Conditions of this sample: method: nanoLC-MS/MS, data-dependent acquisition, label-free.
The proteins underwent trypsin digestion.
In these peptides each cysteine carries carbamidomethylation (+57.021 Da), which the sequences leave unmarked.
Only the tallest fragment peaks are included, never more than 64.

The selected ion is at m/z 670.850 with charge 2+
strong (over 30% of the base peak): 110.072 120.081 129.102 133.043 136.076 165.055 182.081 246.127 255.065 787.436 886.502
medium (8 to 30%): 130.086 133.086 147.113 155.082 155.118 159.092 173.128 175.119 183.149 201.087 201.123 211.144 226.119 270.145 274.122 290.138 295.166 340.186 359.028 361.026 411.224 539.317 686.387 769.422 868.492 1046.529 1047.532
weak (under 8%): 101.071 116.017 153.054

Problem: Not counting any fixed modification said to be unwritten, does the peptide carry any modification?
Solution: None.

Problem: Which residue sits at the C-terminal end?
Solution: Y (tyrosine).

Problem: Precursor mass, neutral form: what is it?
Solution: M = (m/z − 1.00728) × 2 = 1339.685 Da.

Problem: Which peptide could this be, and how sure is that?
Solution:
* KPLEAFTVCLY (99%)

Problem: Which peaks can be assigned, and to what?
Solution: 120.081 [imm(F)], 133.043 [imm(C(cam))], 136.076 [imm(Y)], 182.081 [y1+], 787.436 [b7+], 886.502 [b8+], 295.166 [y2+], 411.224 [int PLEA], 686.387 [b6+], 340.186 [int PLE], 769.422 [b7-H2O+], 539.317 [b5+], 868.492 [b8-H2O+], 1046.529 [b9+]

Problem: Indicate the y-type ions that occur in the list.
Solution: y1 and y2.